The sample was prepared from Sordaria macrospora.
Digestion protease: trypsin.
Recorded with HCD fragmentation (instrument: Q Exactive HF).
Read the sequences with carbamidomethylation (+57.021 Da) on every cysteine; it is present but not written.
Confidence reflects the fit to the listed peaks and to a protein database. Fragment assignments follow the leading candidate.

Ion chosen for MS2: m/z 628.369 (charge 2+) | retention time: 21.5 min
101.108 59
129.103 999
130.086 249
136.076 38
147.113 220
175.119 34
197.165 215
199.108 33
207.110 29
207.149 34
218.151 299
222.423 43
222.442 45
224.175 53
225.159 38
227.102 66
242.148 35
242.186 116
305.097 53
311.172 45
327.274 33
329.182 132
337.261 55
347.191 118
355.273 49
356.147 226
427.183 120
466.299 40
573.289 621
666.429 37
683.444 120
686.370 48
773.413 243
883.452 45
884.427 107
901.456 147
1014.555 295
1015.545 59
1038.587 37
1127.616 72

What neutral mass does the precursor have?
It is 1254.723 Da, since (m/z − 1.00728) × 2 gives that value.

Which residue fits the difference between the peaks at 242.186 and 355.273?
The separation is 113.087, consistent with leucine or isoleucine (L/I) at residue mass 113.084.

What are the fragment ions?
y1 +K 147.113
y2 +A 218.151
y3 +E 347.191
y5 +PE 573.289
y6 +L 686.370
y7 +S 773.413
y8 +Q 901.456
y9 +L 1014.555
y10 +L 1127.616
b2 +KL 242.186
b3 +L 355.273
b6 +QSL 683.444
b9 +PEE 1038.587
y1-H2O 129.103
y1-NH3 130.086
y3-H2O 329.182
y8-H2O 883.452
y8-NH3 884.427
b2-H2O 224.175
b2-NH3 225.159
b3-H2O 337.261
b4-NH3 466.299
b6-NH3 666.429
a1 101.108
a3 327.274
PE-CO internal 199.108
PE internal 227.102
LQ internal 242.148
PEE internal 356.147
PEEA internal 427.183

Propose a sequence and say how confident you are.
KLLQSLPEEAK
Confidence: near certain, 99%

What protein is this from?
Metallo-beta-lactamase domain-containing protein (SMACR_07748, A0A8S8ZKY6), residues 273 to 283.

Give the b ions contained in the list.
b2, b3, b6 and b9.

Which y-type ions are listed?
y1, y2, y3, y5, y6, y7, y8, y9 and y10.

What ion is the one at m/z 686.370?
m/z 686.370: y6, the last 6 residues (LPEEAK), charge 1+.